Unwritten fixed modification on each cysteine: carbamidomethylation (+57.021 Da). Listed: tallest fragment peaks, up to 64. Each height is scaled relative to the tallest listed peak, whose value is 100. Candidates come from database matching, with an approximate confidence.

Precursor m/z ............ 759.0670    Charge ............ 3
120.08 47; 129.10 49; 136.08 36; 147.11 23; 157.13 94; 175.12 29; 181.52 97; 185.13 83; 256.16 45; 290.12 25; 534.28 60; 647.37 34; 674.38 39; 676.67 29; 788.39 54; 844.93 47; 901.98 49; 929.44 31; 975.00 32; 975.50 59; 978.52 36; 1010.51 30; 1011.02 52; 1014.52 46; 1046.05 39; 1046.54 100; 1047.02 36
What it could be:
1) ALAAM(ox)LLGEKEDLEQLTQSAK	probable
Modifications: oxidation on M5
Chemical formula: C97H167N25O35S
Calculated mass: 2274.1777 Da
Bond coverage: 8 of 20
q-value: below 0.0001
Taxon: Toxoplasma gondii
Observed mass: 2274.179 Da
Stretches of unproven order: A1-L2, M5-L6, G8-Q15, T17-A20
Interpreted peaks:
129.10	y1-H2O
147.11	y1
157.13	a2
185.13	b2
256.16	b3
290.12	int AAM(ox)
534.28	y5
647.37	y6
788.39	y14^2
844.93	y15^2
975.00	y17^2
975.50	y17^2 iso1
978.52	y18-CH4SO^2
1010.51	y18^2
1046.05	y19^2

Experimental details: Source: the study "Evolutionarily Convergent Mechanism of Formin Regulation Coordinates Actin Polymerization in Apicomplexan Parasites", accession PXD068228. This one is from Toxoplasma gondii ME49. Sample details: strain: ME49; extract: in-gel tryptic digest. Protease for the digest: trypsin. Data were collected on Orbitrap Eclipse.